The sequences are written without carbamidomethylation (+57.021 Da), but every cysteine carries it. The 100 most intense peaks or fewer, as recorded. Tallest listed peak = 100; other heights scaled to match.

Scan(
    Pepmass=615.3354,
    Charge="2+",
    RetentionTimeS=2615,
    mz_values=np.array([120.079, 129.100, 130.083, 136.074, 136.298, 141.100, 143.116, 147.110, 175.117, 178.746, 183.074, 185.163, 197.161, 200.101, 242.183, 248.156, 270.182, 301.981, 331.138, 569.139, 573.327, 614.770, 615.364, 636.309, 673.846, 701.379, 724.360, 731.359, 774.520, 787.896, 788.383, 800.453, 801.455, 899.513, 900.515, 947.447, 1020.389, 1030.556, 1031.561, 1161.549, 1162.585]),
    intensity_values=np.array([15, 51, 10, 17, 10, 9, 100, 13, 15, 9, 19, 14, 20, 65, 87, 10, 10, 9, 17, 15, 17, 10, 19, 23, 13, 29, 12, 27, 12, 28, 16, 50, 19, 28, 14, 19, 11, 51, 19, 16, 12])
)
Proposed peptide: AQMVVQVEAVR
Reliability: 0.99
Molecular formula: C52H92N16O16S
Calculated mass: 1228.6598 Da
Mass error: -2.9 ppm
Matched intensity: 36%
Bonds covered: 6 of 10
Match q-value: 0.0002
Assigned peaks: y1 175.12, y5 573.33, y6 701.38, y7 800.45, y8 899.51, y9 1030.56, b2 200.10, b3 331.14, b2-NH3 183.07, y7 13C 801.46, y8 13C 900.52, y9 13C 1031.56

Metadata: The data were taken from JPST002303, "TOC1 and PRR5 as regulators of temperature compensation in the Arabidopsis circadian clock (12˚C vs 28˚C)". The sample analysed here came from Arabidopsis thaliana. Protein digestion was performed with trypsin. Precursors were fragmented using HCD; instrument: Orbitrap Exploris 480.